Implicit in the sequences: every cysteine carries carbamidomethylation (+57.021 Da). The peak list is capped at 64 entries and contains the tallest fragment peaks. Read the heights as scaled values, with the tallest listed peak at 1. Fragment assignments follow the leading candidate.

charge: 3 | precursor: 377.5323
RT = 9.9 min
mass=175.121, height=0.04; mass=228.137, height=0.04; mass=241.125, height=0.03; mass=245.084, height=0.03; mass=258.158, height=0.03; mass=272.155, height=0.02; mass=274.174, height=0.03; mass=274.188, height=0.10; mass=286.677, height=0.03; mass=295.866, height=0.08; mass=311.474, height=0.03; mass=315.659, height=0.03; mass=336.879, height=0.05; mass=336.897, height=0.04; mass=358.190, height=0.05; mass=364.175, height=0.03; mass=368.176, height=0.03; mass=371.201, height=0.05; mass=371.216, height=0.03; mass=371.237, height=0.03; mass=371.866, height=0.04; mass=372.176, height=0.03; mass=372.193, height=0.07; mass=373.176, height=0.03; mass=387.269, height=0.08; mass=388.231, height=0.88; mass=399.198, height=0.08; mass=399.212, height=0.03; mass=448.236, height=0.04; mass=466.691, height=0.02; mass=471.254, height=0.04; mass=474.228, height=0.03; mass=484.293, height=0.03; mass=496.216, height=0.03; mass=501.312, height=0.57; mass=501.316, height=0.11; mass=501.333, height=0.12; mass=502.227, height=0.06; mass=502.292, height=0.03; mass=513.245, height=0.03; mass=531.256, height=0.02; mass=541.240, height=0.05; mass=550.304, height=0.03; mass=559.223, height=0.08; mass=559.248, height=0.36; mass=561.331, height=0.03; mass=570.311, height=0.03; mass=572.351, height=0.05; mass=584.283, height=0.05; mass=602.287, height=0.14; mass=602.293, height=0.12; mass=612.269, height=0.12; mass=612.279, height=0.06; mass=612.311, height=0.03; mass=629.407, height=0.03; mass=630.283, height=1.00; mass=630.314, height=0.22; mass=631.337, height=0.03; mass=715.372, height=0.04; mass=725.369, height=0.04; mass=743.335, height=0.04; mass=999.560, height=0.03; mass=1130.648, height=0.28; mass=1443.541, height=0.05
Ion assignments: 175.121 [y1+]; 274.188 [y2+]; 388.231 [y3+]; 501.316 [y4+]; 572.351 [y5+]; 286.677 [y5++]; 258.158 [b2+]; 373.176 [b3+]; 502.227 [b4+]; 559.248 [b5+]; 630.283 [b6+]; 372.193 [b7++]; 371.201 [y3-NH3+]; 484.293 [y4-NH3+]; 241.125 [b2-NH3+]; 541.240 [b5-H2O+]; 612.269 [b6-H2O+]; 725.369 [b7-H2O+]; 531.256 [a5+]; 602.293 [a6+]; 371.866 [p-NH3+++]; 228.137 [int LN]
Proposed peptides: {"TRDEGALNVR": "90%"}
PTMs: none
Theoretical neutral mass: 1129.5840 Da
Precursor error: -7.9 ppm
Bond coverage: 8 of 9
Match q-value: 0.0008
Neutral mass: 1129.575 Da

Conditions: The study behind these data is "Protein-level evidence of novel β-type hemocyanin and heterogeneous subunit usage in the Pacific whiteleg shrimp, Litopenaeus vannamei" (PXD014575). The sample derives from Penaeus vannamei. The protein sample was treated with trypsin for digestion. Instrument used: TripleTOF 5600.